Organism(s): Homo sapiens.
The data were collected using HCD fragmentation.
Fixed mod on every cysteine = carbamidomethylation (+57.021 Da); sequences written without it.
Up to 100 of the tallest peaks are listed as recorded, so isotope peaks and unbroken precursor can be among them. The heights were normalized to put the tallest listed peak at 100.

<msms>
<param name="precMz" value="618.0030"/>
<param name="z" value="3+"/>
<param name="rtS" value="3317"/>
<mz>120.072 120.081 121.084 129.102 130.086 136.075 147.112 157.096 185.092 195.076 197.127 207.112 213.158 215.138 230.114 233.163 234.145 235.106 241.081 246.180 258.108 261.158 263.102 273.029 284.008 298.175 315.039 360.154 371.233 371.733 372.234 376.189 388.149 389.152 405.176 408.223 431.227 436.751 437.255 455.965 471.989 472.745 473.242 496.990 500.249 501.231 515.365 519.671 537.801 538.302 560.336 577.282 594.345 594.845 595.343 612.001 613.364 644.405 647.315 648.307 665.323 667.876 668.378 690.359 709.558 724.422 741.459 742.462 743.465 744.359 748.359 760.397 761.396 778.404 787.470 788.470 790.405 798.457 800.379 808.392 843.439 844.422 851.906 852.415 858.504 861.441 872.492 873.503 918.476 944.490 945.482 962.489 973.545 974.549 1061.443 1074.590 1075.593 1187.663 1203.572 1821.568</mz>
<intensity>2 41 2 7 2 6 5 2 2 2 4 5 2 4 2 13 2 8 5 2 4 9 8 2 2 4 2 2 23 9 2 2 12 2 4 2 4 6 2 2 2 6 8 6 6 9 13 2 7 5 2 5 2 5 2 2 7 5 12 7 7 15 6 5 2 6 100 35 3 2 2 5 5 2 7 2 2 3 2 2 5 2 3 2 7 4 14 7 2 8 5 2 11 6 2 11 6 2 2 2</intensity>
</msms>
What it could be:
#1 QEFLFLTTMPEVRKL (confidence 99%)
Theoretical neutral mass: 1850.9964 Da
Cleavages seen: 10 of 14
Peaks accounted for: 120.08 F immonium, 121.08 F immonium isotope, 197.13 internal-LT-H2O, 215.14 internal-LT, 230.11 a(2), 233.16 internal-FL-CO, 241.08 b(2)-NH3, 258.11 b(2), 261.16 internal-FL, 371.23 y(6)^2+, 371.73 y(6)^2+ isotope, 372.23 y(6)^2+ 2nd isotope, 388.15 b(3)-NH3, 389.15 b(3)-NH3 isotope, 405.18 b(3), 408.22 internal-FLF, 436.75 y(7)^2+, 437.26 y(7)^2+ isotope, 500.25 b(4)-H2O, 501.23 b(4)-NH3, 515.37 y(4), 537.80 y(9)^2+, 538.30 y(9)^2+ isotope, 594.35 y(10)^2+, 612.00 p-H2O^3+, 644.41 y(5), 647.32 b(5)-H2O, 648.31 b(5)-NH3, 665.32 b(5), 667.88 y(11)^2+, 668.38 y(11)^2+ isotope, 724.42 y(12)^2+, 741.46 y(6), 742.46 y(6) isotope, 743.47 y(6) 2nd isotope, 760.40 b(6)-H2O, 761.40 b(6)-H2O isotope, 778.40 b(6), 861.44 b(7)-H2O, 872.49 y(7), 873.50 y(7) isotope, 962.49 b(8)-H2O, 973.55 y(8), 974.55 y(8) isotope, 1074.59 y(9), 1075.59 y(9) isotope, 1187.66 y(10)